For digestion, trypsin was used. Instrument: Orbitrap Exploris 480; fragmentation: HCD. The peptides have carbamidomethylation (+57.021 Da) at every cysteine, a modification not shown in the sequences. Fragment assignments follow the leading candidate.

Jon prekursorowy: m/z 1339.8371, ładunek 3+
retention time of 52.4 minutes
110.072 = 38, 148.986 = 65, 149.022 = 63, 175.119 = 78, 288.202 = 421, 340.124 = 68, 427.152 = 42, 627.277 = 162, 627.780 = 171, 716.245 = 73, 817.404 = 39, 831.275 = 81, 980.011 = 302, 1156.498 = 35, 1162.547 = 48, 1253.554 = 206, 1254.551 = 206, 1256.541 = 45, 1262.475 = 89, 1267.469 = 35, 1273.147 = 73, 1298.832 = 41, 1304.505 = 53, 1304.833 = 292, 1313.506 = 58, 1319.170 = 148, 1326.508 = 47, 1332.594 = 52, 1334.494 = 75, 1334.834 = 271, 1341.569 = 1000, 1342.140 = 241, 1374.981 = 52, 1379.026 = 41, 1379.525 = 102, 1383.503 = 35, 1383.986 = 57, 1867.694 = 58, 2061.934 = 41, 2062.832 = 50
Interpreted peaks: 288.202 -> y2+; 1254.551 -> y10+ iso1; 1253.554 -> y10+; 627.780 -> y10++ iso1; 627.277 -> y10++; 1262.475 -> b12+; 831.275 -> b8+; 175.119 -> y1+; 716.245 -> b7+; 340.124 -> b3+; 427.152 -> b4+; 110.072 -> imm H; 1156.498 -> y9+
Rank 1: SDHSSSDDESSKPCCDLCM(+15.99)CTASMPPQCHCADIR (weak); or SDHSSSDDESSKPCCDLCMCTASM(+15.99)PPQCHCADIR (very weak)
The fragments leave the site open.
Neutral mass: 4016.489 Da